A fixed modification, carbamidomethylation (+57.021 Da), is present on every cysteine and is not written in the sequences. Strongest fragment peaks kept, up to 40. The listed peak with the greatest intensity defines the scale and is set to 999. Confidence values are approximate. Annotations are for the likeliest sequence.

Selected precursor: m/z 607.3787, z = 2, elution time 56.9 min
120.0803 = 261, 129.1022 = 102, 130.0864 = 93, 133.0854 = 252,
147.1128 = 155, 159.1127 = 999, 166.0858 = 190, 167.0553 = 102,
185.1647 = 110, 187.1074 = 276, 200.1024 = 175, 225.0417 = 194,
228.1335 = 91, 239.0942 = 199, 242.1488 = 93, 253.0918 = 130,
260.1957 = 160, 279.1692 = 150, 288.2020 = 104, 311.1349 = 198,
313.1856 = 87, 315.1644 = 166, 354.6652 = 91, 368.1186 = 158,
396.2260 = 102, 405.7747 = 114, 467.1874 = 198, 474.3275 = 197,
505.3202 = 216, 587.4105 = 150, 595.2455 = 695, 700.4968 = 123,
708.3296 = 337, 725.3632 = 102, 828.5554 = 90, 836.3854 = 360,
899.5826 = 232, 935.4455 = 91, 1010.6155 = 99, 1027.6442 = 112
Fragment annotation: 147.11 y_1, 260.20 y_2, 474.33 y_4, 587.41 y_5, 700.50 y_6, 828.56 y_7, 899.58 y_8, 1027.64 y_9, 187.11 b_2, 315.16 b_3, 129.10 y_1-H2O, 130.09 y_1-NH3, 405.77 y_7-H2O^2, 1010.62 y_9-NH3, 505.32 y_9-H2O^2, 159.11 a_2, 200.10 internal-QA, 228.13 internal-VQ, 242.15 internal-QI, 313.19 internal-AQI
ID: SVQAQILTLLK
Estimated probability: 99%
Mods: none | Chemical formula: C55H100N14O16 | Precursor mass error: -1.1 ppm | Explained intensity: 48% | Bond coverage: 8 of 10 | Neutral mass: 1212.743 Da

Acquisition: The sample was digested using trypsin. Acquisition: HCD on Q Exactive.